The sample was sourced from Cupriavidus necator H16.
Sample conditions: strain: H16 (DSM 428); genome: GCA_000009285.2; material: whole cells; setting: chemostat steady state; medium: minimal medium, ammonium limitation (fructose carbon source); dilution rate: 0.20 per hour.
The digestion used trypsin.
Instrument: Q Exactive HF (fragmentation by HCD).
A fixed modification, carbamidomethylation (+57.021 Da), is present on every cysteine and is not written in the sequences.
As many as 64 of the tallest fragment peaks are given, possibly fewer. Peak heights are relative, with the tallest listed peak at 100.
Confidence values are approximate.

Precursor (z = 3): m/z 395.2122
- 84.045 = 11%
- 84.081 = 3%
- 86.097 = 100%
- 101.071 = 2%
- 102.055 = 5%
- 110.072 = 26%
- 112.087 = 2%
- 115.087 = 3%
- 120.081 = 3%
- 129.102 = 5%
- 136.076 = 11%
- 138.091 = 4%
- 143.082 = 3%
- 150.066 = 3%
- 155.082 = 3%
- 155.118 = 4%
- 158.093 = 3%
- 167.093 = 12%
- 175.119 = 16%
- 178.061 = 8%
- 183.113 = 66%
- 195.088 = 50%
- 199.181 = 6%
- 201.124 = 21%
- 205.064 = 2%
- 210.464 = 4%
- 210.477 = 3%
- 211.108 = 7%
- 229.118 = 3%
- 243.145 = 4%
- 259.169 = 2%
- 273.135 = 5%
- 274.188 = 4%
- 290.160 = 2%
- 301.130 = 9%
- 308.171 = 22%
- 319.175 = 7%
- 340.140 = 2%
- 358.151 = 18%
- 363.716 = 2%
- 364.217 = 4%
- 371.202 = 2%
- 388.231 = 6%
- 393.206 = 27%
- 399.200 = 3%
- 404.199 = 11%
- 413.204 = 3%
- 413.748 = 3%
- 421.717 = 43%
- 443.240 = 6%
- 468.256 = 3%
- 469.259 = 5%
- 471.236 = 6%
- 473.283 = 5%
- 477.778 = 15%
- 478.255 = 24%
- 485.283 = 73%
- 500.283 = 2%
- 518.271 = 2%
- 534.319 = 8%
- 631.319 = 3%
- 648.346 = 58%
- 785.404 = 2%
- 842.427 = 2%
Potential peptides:
- EVLGHYPNVR: 99%
Modifications: none; Precursor mass error: +0.2 ppm; Matched intensity: 75%; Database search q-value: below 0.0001; Source protein: Phosphopantetheine adenylyltransferase (coaD, Q0KEQ3); Protein's organism: Cupriavidus necator; Neutral mass: 1182.615 Da; Residues whose order the peaks leave open: E1-V2
Peak identities: y1 at 175.119 | y2 at 274.188 | y3 at 388.231 | y4 at 485.283 | y4^2 at 243.145 | y5 at 648.346 | y6 at 785.404 | y6^2 at 393.206 | y7 at 842.427 | y7^2 at 421.717 | y8^2 at 478.255 | y8^3 at 319.175 | b2 at 229.118 | y1-17 at 158.093 | y3-17 at 371.202 | y4-17 at 468.256 | y5-17 at 631.319 | y7-17^2 at 413.204 | b2-18 at 211.108 | b5-18 at 518.271 | a1 at 102.055 | a2 at 201.124 | GH-28 internal at 167.093 | GH internal at 195.088 | HY-28 internal at 273.135 | HY internal at 301.130 | LGH internal at 308.171 | GHY internal at 358.151 | LGHY internal at 471.236 | imm(E-18) at 84.045 | imm(L/I) at 86.097 | imm(H) at 110.072 | imm(R-17) at 112.087 | imm(Y) at 136.076